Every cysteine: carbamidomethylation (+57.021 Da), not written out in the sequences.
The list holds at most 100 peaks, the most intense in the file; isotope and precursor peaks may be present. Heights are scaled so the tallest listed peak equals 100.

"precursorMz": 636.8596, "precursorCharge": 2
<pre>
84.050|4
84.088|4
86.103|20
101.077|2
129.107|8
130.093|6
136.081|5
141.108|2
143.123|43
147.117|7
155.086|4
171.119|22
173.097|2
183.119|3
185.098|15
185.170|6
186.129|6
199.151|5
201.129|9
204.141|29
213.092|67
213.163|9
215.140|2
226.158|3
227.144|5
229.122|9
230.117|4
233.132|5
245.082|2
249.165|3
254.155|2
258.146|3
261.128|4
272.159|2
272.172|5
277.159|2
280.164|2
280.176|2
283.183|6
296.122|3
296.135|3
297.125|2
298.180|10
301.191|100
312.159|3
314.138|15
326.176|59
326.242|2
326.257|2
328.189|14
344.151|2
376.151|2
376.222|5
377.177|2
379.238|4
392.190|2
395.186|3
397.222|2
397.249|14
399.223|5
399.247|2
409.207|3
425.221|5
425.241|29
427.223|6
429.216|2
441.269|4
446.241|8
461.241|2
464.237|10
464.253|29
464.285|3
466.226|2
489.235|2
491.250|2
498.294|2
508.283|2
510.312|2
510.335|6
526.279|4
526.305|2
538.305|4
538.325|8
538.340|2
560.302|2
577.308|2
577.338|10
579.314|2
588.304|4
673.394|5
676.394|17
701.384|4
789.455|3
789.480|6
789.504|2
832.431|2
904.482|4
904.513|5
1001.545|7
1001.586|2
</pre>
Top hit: GITPDIVIYPGK (near certain, 99%)
Mods: none
Formula: C60H97N13O17
Monoisotopic mass: 1271.7125 Da
Explained intensity: 55%
Cleavages seen: 10 of 11
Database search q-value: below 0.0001
Marked peaks: 143.123: a2 | 147.117: y1 | 171.119: b2 | 186.129: y2-H2O | 204.141: y2 | 254.155: b3-H2O | 272.159: b3 | 283.183: y3-H2O | 296.122: internal TPD-H2O | 301.191: y3 | 314.138: internal TPD | 326.176: internal PDI | 326.242: internal IVI | 328.189: internal DIV | 376.222: internal VIY | 425.241: internal PDIV | 427.223: internal ITPD | 441.269: internal DIVI | 446.241: y4-H2O | 464.253: y4 | 466.226: b5-H2O | 538.325: internal PDIVI | 560.302: y5-NH3 | 577.338: y5 | 579.314: b6-H2O | 676.394: y6 | 701.384: internal PDIVIY | 789.480: y7 | 904.513: y8 | 1001.586: y9

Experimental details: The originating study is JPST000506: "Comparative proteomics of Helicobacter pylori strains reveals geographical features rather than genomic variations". Experimental condition: organism: Helicobacter pylori. Peptides were produced with trypsin as the protease.